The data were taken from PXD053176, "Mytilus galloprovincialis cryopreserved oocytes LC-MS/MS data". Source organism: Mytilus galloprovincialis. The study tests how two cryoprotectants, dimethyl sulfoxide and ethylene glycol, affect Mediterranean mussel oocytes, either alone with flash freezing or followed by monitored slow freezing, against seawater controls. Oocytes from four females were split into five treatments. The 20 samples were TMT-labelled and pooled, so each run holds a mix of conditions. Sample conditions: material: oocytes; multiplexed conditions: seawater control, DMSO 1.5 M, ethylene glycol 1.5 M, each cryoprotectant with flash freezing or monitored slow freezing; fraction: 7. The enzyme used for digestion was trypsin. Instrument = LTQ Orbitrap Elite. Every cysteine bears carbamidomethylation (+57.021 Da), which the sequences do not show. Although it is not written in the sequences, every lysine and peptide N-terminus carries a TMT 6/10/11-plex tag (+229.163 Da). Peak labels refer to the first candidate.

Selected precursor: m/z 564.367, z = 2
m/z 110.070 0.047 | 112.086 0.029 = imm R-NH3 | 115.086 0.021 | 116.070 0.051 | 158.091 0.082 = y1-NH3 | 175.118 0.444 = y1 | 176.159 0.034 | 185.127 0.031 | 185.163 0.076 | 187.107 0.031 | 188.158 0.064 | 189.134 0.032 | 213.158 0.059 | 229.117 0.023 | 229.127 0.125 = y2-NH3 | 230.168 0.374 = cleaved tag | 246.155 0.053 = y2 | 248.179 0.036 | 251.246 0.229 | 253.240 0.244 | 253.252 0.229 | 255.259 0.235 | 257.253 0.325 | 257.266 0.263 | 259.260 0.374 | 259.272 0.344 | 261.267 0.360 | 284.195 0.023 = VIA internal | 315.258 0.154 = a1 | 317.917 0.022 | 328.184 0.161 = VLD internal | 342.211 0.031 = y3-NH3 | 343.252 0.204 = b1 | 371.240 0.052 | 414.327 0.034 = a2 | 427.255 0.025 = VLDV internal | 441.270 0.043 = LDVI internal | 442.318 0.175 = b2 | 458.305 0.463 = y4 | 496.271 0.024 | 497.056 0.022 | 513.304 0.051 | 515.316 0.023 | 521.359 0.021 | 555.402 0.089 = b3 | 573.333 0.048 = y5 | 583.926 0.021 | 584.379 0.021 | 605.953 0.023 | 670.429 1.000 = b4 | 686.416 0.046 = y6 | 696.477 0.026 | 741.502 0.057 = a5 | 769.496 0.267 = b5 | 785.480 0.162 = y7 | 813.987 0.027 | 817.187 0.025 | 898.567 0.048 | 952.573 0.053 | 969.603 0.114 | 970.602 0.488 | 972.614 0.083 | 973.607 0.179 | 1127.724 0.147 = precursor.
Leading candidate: LVLDVIAR, probability 99%
Formula: C49[13C]4H95N12[15N]O13 | Monoisotopic mass: 1126.7277 Da | Intensity explained: 49% | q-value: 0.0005 | Precursor neutral mass: 1126.719 Da | Residues whose order the peaks leave open: none